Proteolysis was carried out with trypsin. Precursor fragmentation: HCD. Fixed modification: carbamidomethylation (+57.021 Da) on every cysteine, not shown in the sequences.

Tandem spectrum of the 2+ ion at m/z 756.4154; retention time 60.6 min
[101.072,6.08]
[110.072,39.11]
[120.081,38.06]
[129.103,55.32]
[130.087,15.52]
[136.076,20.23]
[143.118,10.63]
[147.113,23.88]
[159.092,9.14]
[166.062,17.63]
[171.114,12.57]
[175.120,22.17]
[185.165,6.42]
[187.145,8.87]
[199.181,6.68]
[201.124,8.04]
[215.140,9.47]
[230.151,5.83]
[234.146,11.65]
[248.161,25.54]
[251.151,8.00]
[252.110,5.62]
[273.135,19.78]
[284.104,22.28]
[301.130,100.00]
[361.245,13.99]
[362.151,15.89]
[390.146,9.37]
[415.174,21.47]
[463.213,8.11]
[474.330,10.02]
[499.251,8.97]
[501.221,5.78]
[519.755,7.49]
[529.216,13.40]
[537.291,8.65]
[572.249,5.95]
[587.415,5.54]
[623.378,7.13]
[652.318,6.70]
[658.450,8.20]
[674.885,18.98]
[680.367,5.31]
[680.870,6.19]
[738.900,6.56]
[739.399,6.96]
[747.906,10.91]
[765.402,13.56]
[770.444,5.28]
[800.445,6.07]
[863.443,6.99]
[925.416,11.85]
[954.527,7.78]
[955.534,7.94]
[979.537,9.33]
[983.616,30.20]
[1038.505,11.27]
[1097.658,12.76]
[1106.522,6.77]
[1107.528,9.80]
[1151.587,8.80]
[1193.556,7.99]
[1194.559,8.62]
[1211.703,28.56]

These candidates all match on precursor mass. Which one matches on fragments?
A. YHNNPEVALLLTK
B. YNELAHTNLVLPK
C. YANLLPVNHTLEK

A, peptide YHNNPEVALLLTK. Series b and y, matched ions: 18 for A, 2 for B and 2 for C.

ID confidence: 99%
Identified fragments: 110.072 = immonium H; 129.103 = y1-H2O; 130.087 = y1-NH3; 136.076 = immonium Y; 143.118 = int VA-CO; 147.113 = y1; 171.114 = int VA; 187.145 = int LT-CO; 215.140 = int LT; 230.151 = y2-H2O; 248.161 = y2; 252.110 = int HN; 273.135 = a2; 301.130 = b2; 361.245 = y3; 415.174 = b3; 463.213 = b8^2; 474.330 = y4; 501.221 = a4; 519.755 = b9^2; 529.216 = b4; 587.415 = y5; 623.378 = int PEVALL; 658.450 = y6; 674.885 = y12^2; 747.906 = precursor-NH3^2; 925.416 = b8; 983.616 = y9; 1038.505 = b9; 1097.658 = y10; 1151.587 = b10; 1211.703 = y11